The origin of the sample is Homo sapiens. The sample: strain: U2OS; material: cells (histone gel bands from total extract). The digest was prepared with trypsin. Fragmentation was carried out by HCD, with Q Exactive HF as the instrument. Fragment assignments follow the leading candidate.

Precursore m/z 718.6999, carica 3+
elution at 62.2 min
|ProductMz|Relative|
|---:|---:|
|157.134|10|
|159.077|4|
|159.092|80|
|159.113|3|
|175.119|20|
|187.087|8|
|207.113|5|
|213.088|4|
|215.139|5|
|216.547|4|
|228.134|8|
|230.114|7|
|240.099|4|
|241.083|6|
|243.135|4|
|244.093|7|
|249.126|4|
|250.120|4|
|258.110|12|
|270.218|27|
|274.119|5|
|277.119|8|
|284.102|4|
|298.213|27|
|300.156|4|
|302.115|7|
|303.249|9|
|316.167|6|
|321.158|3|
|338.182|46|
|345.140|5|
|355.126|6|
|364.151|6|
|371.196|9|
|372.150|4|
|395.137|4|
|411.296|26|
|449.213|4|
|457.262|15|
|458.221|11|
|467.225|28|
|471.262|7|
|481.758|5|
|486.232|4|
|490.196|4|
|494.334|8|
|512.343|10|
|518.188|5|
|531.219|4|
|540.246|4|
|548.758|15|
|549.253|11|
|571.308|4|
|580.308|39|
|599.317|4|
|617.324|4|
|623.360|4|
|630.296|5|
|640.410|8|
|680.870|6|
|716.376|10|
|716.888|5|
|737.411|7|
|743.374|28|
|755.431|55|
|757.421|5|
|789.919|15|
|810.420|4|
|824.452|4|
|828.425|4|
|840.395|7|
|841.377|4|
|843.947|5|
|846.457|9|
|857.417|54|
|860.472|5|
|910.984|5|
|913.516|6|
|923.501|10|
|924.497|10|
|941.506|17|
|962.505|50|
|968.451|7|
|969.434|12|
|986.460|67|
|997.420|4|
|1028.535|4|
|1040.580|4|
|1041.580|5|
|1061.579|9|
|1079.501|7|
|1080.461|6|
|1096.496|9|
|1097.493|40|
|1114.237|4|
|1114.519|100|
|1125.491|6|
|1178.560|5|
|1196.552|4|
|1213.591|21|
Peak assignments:
mz,ion
175.119,y1 +R
338.182,y2 +Y
467.225,y3 +E
580.308,y4 +L
743.374,y5 +Y
857.417,y6 +N
986.460,y7 +E
1114.519,y8 +Q
1213.591,y9 +V
298.213,b2 +K[Propionyl]L
411.296,b3 +L
512.343,b4 +T
640.410,b5 +Q
755.431,b6 +D
941.506,b7 +W
471.262,b7++
1040.580,b8 +V
321.158,y2-NH3
449.213,y3-H2O
840.395,y6-NH3
968.451,y7-H2O
969.434,y7-NH3
1096.496,y8-H2O
1097.493,y8-NH3
548.758,y8-H2O++
549.253,y8-NH3++
1196.552,y9-NH3
494.334,b4-H2O
923.501,b7-H2O
157.134,a1
270.218,a2
913.516,a7
215.139,LT internal
228.134,VQ internal
230.114,TQ internal
240.099,QE-H2O internal
243.135,LE internal
244.093,QD internal
258.110,QE internal
274.119,DW-CO internal
302.115,DW internal
345.140,TQD internal
372.150,QEN internal
531.219,TQDW internal
159.092,immonium W
924.497,b7-H2O M+1
1041.580,b8 M+1
Best hit: K[Propionyl]LLTQDWVQENYLEYR, 0.80; or [Propionyl]-KLLTQDWVQENYLEYR, 0.05
The site of the modification is ambiguous.
Observed mass: 2153.078 Da